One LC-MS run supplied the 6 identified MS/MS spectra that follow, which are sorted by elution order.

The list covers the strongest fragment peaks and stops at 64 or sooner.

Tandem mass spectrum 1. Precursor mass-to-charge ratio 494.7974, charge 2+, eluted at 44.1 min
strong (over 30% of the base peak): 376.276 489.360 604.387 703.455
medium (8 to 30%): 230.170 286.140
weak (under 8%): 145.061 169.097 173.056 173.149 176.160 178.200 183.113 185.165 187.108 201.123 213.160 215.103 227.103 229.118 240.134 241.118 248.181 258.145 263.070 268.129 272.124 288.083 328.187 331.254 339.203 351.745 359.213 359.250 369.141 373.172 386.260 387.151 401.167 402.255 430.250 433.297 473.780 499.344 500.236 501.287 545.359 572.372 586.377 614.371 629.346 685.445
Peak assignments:
y(1)	376.276
y(2)	489.360
y(3)	604.387
y(4)	703.455
b(2)	173.056
b(3)	286.140
b(5)	500.236
y(1)-NH3	359.250
y(3)-H2O	586.377
y(4)-H2O	685.445
b(3)-H2O	268.129
a(2)	145.061
a(3)	258.145
internal IV-CO	185.165
internal VD-CO	187.108
internal DI-CO	201.123
internal IV	213.160
internal VD	215.103
internal DI	229.118
internal DIV	328.187
tag ion	230.170
Best match: GDIVDIK[TMT6plex]
How sure: 98%
Molecular formula: C41[13C]4H78N9[15N]O14 | Precursor error: -0.1 ppm | Measured neutral mass: 987.580 Da

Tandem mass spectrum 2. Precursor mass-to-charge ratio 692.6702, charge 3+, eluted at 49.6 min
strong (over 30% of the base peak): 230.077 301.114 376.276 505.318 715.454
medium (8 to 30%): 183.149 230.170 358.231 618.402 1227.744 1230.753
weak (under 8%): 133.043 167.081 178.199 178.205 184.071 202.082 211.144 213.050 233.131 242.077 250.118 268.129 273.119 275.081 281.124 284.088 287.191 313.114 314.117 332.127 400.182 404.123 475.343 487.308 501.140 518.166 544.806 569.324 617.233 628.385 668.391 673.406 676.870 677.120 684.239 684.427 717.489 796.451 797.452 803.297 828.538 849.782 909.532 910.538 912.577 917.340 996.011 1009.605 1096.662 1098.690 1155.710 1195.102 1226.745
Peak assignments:
y(1)	376.276
y(2)	505.318
y(3)	618.402
y(4)	715.454
y(4)(2+)	358.231
y(5)	828.538
b(2)	230.077
b(3)	301.114
b(4)	400.182
b(8)	803.297
b(9)	917.340
y(2)-H2O	487.308
b(2)-NH3	213.050
b(3)-NH3	284.088
a(2)	202.082
a(3)	273.119
internal IP-CO	183.149
internal IP	211.144
internal GGC[Carbamidomethyl]	275.081
internal PSM[Oxidation]-H2O	314.117
internal PSM[Oxidation]	332.127
internal C[Carbamidomethyl]EN	404.123
C(cam) immonium	133.043
tag ion	230.170
Best match: NDAVGGC[Carbamidomethyl]ENPSM[Oxidation]IPIEK[TMT6plex]
How sure: 95%
Molecular formula: C83[13C]4H143N22[15N]O31S2 | Precursor error: +1.0 ppm | Measured neutral mass: 2074.989 Da

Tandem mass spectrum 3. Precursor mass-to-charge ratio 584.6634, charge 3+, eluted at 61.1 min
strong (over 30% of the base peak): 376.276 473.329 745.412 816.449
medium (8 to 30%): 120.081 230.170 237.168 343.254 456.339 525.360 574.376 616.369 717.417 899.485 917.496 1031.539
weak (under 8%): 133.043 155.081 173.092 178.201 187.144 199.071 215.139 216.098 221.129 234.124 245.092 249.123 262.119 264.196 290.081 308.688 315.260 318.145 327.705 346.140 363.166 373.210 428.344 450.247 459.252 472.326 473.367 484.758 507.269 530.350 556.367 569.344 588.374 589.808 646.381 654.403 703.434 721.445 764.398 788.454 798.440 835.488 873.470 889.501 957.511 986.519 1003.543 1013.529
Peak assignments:
y(1)	376.276
y(2)	473.329
y(2)(2+)	237.168
y(3)	574.376
y(4)	721.445
y(5)	835.488
b(1)	343.254
b(2)	456.339
b(3)	616.369
b(4)	745.412
b(5)	816.449
b(6)	917.496
b(7)	1031.539
y(3)-H2O	556.367
y(4)-H2O	703.434
b(5)-H2O	798.440
b(6)-H2O	899.485
b(7)-H2O	1013.529
a(1)	315.260
a(2)	428.344
a(3)	588.374
a(4)	717.417
a(5)	788.454
a(6)	889.501
a(7)	1003.543
internal AT-H2O	155.081
internal AT	173.092
internal TN	216.098
internal FT-CO	221.129
internal NF-CO	234.124
internal FT	249.123
internal NF	262.119
internal C[Carbamidomethyl]E	290.081
internal TNF	363.166
F immonium	120.081
C(cam) immonium	133.043
tag ion	230.170
Best match: [TMT6plex]-LIC[Carbamidomethyl]EATNFTPK[TMT6plex]
How sure: 99%
Molecular formula: C73[13C]8H132N16[15N]2O22S | Precursor error: -0.6 ppm | Measured neutral mass: 1750.968 Da

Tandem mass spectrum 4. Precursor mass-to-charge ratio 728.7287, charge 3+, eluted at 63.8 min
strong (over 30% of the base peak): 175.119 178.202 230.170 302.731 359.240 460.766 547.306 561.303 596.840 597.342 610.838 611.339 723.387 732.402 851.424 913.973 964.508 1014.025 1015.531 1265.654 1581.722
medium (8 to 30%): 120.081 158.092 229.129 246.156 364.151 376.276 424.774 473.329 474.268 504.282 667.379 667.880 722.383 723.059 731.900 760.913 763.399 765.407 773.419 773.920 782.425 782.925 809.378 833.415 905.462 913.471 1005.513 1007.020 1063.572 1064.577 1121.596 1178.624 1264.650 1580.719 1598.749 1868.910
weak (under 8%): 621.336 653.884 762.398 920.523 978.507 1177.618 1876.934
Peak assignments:
y(1)	175.119
y(2)	246.156
y(3)	359.240
y(4)	474.268
y(5)	621.336
y(6)	722.383
y(7)	851.424
y(8)	964.508
y(9)	1063.572
y(10)	1177.618
y(11)	1264.650
b(3)	920.523
b(3)(2+)	460.766
b(4)(2+)	504.282
b(5)	1121.596
b(5)(2+)	561.303
b(6)(2+)	610.838
b(7)(2+)	667.379
b(8)(2+)	731.900
b(9)(2+)	782.425
b(11)(2+)	913.471
y(1)-NH3	158.092
y(2)-NH3	229.129
y(7)-H2O	833.415
y(13)-NH3	1580.719
b(8)-NH3(2+)	723.387
b(9)-H2O(2+)	773.419
precursor-NH3(3+)	723.059
internal TFD	364.151
F immonium	120.081
tag ion	230.170
b(6)(2+) 13C	611.339
b(7)(2+) 13C	667.880
b(9)(2+) 13C	782.925
y(9) 13C	1064.577
y(10) 13C	1178.624
Best match: [TMT6plex]-K[TMT6plex]W[Dioxidation]DSNVIETFDIAR
How sure: 90%
Molecular formula: C92[13C]8H156N22[15N]2O30 | Precursor error: +0.7 ppm | Measured neutral mass: 2183.164 Da

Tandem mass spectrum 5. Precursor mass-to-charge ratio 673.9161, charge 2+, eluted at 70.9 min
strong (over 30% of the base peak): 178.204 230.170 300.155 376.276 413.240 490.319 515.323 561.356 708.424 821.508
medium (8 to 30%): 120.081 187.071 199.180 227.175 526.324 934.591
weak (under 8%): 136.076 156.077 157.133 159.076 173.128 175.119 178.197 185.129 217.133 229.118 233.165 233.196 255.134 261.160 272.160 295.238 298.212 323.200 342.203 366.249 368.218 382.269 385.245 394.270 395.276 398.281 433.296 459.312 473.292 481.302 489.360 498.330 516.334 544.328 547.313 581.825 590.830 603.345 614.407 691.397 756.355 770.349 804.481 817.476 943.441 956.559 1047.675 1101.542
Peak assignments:
y(1)	376.276
y(2)	490.319
y(3)	561.356
y(4)	708.424
y(5)	821.508
y(6)	934.591
y(7)	1047.675
b(2)	187.071
b(3)	300.155
b(4)	413.240
b(5)	526.324
y(2)-NH3	473.292
y(3)-NH3	544.328
y(4)-NH3	691.397
y(5)-NH3	804.481
a(2)	159.076
a(3)	272.160
a(4)	385.245
a(5)	498.330
internal AI-CO	157.133
internal AI	185.129
internal II-CO	199.180
internal II	227.175
internal IF-CO	233.165
internal IF	261.160
internal AII	298.212
F immonium	120.081
tag ion	230.170
Best match: DAIILIFANK[TMT6plex]
How sure: 95%
Molecular formula: C61[13C]4H108N13[15N]O16 | Precursor error: +0.3 ppm | Measured neutral mass: 1345.818 Da

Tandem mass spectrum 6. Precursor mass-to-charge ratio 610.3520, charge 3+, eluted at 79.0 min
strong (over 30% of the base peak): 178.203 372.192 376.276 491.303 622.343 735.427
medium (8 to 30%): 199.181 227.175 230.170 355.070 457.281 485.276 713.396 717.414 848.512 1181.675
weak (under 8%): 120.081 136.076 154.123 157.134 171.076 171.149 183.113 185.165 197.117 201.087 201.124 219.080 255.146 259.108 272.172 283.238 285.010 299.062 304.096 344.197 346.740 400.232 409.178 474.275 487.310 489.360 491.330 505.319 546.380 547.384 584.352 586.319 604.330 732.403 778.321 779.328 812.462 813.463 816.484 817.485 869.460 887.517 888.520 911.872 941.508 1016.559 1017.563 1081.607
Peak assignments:
y(2)	272.172
y(3)	400.232
y(5)	584.352
y(6)	713.396
y(7)	812.462
y(8)	941.508
b(3)	604.330
b(4)	717.414
b(5)	816.484
b(6)	887.517
b(7)	1016.559
y(2)-NH3	255.146
b(2)-H2O	485.276
b(3)-H2O	586.319
tag ion	230.170
y(7) 13C	813.463
b(5) 13C	817.485
b(6) 13C	888.520
b(7) 13C	1017.563
Best match: [TMT6plex]-WSTLVAEVEALQPR via the M+1 peak
How sure: 90%
Molecular formula: C80[13C]4H135N20[15N]O24 | Measured neutral mass: 1828.034 Da (M+1 peak)

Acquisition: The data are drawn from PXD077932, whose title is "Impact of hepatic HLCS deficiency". The specimen is from Mus musculus. Enzyme used for proteolysis: trypsin. The spectra come from Orbitrap Fusion Lumos, and fragmentation was by HCD.